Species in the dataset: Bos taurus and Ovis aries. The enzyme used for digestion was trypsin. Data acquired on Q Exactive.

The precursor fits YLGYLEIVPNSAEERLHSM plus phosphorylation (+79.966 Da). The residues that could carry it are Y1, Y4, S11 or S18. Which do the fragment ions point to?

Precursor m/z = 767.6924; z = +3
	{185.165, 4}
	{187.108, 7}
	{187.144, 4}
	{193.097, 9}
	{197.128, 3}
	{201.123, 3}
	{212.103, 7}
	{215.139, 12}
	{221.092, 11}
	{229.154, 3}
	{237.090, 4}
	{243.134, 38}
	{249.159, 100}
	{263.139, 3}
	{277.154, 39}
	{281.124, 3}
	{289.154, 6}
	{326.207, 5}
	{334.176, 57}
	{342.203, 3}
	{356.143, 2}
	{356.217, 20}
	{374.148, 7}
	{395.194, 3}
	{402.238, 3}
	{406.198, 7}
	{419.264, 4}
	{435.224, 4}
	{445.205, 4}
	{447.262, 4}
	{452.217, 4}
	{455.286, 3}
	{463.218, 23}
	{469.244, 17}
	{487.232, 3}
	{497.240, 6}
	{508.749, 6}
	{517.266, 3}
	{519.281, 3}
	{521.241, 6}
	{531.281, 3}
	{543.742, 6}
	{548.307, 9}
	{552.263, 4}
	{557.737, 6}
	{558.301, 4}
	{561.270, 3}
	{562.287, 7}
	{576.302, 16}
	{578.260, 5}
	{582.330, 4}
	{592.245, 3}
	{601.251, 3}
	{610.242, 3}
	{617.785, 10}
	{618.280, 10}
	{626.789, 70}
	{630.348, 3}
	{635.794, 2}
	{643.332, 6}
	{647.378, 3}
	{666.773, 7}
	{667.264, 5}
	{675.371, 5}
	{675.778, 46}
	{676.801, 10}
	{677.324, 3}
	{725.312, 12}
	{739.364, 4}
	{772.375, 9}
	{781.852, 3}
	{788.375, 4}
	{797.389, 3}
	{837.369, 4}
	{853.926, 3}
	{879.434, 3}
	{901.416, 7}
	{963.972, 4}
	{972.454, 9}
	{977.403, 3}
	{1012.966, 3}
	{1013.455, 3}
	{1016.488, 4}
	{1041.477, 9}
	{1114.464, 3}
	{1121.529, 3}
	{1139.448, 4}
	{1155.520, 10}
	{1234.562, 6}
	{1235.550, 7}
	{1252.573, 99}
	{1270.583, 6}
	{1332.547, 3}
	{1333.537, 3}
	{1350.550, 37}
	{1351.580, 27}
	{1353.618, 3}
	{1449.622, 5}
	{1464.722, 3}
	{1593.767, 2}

It is on S11, making the peptide YLGYLEIVPNS(+79.97)AEERLHSM. Modification at S11 explains y11++ at 675.778, y12++ at 725.312 and y11 at 1350.550; modification at Y4 does not. Looking at y6 at 772.375, y7 at 901.416 and y8 at 972.454, the match is with S11, not with S18. For b2 at 277.154, b3 at 334.176 and y11++ at 675.778, S11 gives a match and placement on Y1 gives none.

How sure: 99%
Annotated peaks: {"int(GY-CO)": 193.097, "int(VP)": 197.128, "int(PN)": 212.103, "int(LE-CO)": 215.139, "int(GY)": 221.092, "y2": 237.090, "int(LE)": 243.134, "a2": 249.159, "b2": 277.154, "b3": 334.176, "int(EIV)": 342.203, "int(LEI)": 356.217, "y3": 374.148, "int(YLE)": 406.198, "int(LGYL)": 447.262, "int(LEIV)": 455.286, "int(GYLE)": 463.218, "a4": 469.244, "y4": 487.232, "b4": 497.240, "int(YLEI)": 519.281, "y9-H3PO4++": 521.241, "y10-H3PO4++": 578.260, "y11-H3PO4++": 626.789, "y5": 643.332, "y11-H2O++": 666.773, "y11-NH3++": 667.264, "y11++": 675.778, "y12++": 725.312, "b6": 739.364, "y6": 772.375, "y13++": 781.852, "y14-H3PO4++": 797.389, "y14-H2O++": 837.369, "y15-H3PO4++": 853.926, "y7": 901.416, "y17-H3PO4++": 963.972, "y8": 972.454, "y17++": 1012.966, "y9-H3PO4": 1041.477, "y9": 1139.448, "y10-H3PO4": 1155.520, "y11-H3PO4": 1252.573, "y11-H2O": 1332.547, "y11": 1350.550, "y12": 1449.622, "y13-H3PO4": 1464.722, "y14-H3PO4": 1593.767}